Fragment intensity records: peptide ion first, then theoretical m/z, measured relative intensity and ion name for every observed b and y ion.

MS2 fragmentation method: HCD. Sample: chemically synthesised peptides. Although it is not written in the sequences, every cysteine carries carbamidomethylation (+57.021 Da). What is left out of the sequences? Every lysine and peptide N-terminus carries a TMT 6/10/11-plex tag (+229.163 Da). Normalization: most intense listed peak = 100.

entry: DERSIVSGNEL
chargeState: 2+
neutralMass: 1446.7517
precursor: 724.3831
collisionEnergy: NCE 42
productMz: [1187.622, 1103.569, 1073.579, 1016.557, 974.527, 929.525, 830.457, 717.373, 658.836, 630.341, 594.315, 537.293, 508.782, 474.240, 465.266, 415.732, 345.197, 261.145, 132.102]
I: [10, 56, 11, 4, 12, 9, 13, 8, 27, 9, 70, 36, 19, 20, 18, 31, 100, 5, 20]
ann: ["b9", "y10", "b8", "b7", "y9", "b6", "b5", "b4", "b10++", "b3", "b9++", "b8++", "b7++", "b2", "b6++", "b5++", "b1", "y2", "y1"]

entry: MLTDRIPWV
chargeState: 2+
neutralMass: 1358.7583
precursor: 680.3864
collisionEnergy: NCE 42
productMz: [999.562, 886.478, 846.471, 785.430, 690.369, 670.404, 621.847, 575.342, 528.807, 474.295, 423.739, 401.218, 361.211, 304.166]
I: [14, 9, 7, 6, 71, 38, 4, 26, 7, 37, 100, 38, 53, 31]
ann: ["y8", "y7", "b5", "y6", "b4", "y5", "b8++", "b3", "b7++", "b2", "b5++", "y3", "b1", "y2"]

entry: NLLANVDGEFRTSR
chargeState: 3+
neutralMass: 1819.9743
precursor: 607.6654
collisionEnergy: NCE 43
productMz: [969.557, 967.459, 854.530, 852.432, 823.939, 755.461, 739.392, 682.849, 666.368, 641.418, 626.307, 590.789, 570.381, 533.767, 484.233, 457.297, 426.720, 363.199, 344.213, 333.688, 262.151, 260.154, 175.119]
I: [5, 1, 2, 7, 1, 27, 3, 3, 3, 38, 4, 2, 58, 2, 2, 100, 88, 22, 70, 48, 14, 2, 35]
ann: ["b7", "y8", "b6", "y7", "b13++", "b5", "y13++", "y12++", "y5", "b4", "y11++", "y10++", "b3", "y9++", "y8++", "b2", "y7++", "y3", "b1", "y5++", "y2", "y4++", "y1"]

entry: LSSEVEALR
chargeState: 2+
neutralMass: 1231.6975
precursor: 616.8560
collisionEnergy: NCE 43
productMz: [945.509, 890.458, 874.472, 803.426, 745.429, 716.394, 646.361, 587.351, 517.318, 488.283, 430.286, 359.240, 343.254, 288.203, 175.119]
I: [7, 10, 21, 3, 18, 2, 42, 12, 9, 3, 11, 36, 22, 8, 100]
ann: ["b7", "y8", "b6", "y7", "b5", "y6", "b4", "y5", "b3", "y4", "b2", "y3", "b1", "y2", "y1"]

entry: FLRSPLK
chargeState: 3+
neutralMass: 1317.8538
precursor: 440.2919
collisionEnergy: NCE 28
productMz: [673.445, 586.413, 490.323, 489.360, 472.300, 471.819, 415.276, 377.239, 376.276, 367.232, 337.226, 323.716, 293.710]
I: [15, 35, 8, 22, 12, 10, 3, 12, 66, 65, 14, 100, 53]
ann: ["y4", "y3", "b2", "y2", "b6++", "y6++", "y5++", "b1", "y1", "b4++", "y4++", "b3++", "y3++"]

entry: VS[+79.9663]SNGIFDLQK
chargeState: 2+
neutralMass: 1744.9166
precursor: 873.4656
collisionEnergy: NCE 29
productMz: [1250.694, 1163.662, 1129.513, 1049.619, 992.598, 879.514, 867.417, 732.445, 697.312, 617.418, 504.334, 496.237, 376.276, 329.239]
I: [25, 10, 21, 18, 6, 32, 13, 19, 13, 100, 23, 14, 81, 51]
ann: ["y9", "y8", "b8", "y7", "y6", "y5", "b6", "y4", "b4", "y3", "y2", "b2", "y1", "b1"]

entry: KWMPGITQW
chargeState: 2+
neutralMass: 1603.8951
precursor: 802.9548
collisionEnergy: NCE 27
productMz: [1400.812, 1272.754, 1171.706, 1058.622, 1018.482, 904.548, 832.402, 773.507, 700.910, 636.881, 587.428, 586.357, 529.815, 434.203, 333.156, 205.097]
I: [3, 25, 32, 6, 3, 65, 4, 12, 100, 40, 10, 34, 8, 7, 9, 2]
ann: ["b8", "b7", "b6", "b5", "y8", "b3", "y7", "b2", "b8++", "b7++", "b1", "b6++", "b5++", "y3", "y2", "y1"]

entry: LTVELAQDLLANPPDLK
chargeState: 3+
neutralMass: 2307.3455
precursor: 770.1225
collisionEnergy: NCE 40
productMz: [1510.868, 1396.825, 1325.788, 1212.704, 1099.620, 1096.656, 984.593, 983.572, 912.535, 856.534, 798.492, 785.497, 701.440, 672.413, 604.387, 543.370, 489.360, 444.302, 399.750, 376.276, 351.223, 343.254]
I: [2, 3, 4, 17, 84, 2, 12, 8, 12, 62, 88, 94, 62, 100, 24, 21, 58, 14, 49, 34, 23, 14]
ann: ["b12", "b11", "b10", "b9", "b8", "y8", "b7", "y7", "y6", "b6", "y5", "b5", "y4", "b4", "y3", "b3", "y2", "b2", "y5++", "y1", "y4++", "b1"]

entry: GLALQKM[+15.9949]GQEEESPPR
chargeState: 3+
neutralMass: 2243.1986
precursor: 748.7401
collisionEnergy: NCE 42
productMz: [1069.713, 1028.464, 971.443, 894.982, 843.384, 830.461, 765.939, 714.342, 712.456, 701.418, 637.389, 608.878, 585.299, 584.397, 535.360, 471.313, 456.257, 400.276, 369.224, 287.192, 272.172, 175.119]
I: [2, 21, 4, 2, 7, 2, 2, 20, 35, 2, 2, 3, 24, 54, 42, 99, 100, 66, 78, 59, 19, 45]
ann: ["b6", "y9", "y8", "b12++", "y7", "b11++", "b10++", "y6", "b5", "b9++", "b8++", "b7++", "y5", "b4", "b6++", "b3", "y4", "b2", "y3", "b1", "y2", "y1"]

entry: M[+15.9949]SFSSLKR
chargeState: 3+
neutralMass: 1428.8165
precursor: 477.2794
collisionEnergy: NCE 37
productMz: [966.593, 819.525, 785.370, 732.493, 698.338, 628.360, 611.306, 527.316, 483.800, 464.238, 410.266, 377.206, 366.750, 323.234, 266.692, 175.119]
I: [2, 4, 6, 2, 4, 5, 6, 87, 100, 13, 8, 5, 18, 9, 5, 86]
ann: ["y6", "y5", "b5", "y4", "b4", "b7++", "b3", "y7++", "y6++", "b2", "y5++", "b1", "y4++", "y3++", "y2++", "y1"]

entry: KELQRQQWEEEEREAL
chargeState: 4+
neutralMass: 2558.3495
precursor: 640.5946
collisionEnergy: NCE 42
productMz: [1318.591, 1190.532, 1036.544, 1004.453, 972.023, 922.450, 907.502, 875.411, 865.908, 842.980, 778.459, 746.368, 691.365, 648.351, 621.390, 617.325, 605.337, 587.428, 562.323, 557.361, 519.308, 488.283, 479.310, 457.282, 415.281, 371.910, 358.739, 294.218, 203.139, 132.102]
I: [10, 21, 11, 44, 11, 18, 18, 76, 13, 30, 15, 45, 24, 47, 40, 90, 64, 13, 65, 55, 21, 43, 71, 24, 85, 17, 100, 25, 24, 54]
ann: ["y10", "y9", "b12++", "y8", "b11++", "y14++", "b10++", "y7", "y13++", "b9++", "b8++", "y6", "b12+++", "b11+++", "b6++", "y5", "b10+++", "b1", "b9+++", "b5++", "b8+++", "y4", "b4++", "b7+++", "b3++", "b5+++", "b2++", "b1++", "y2", "y1"]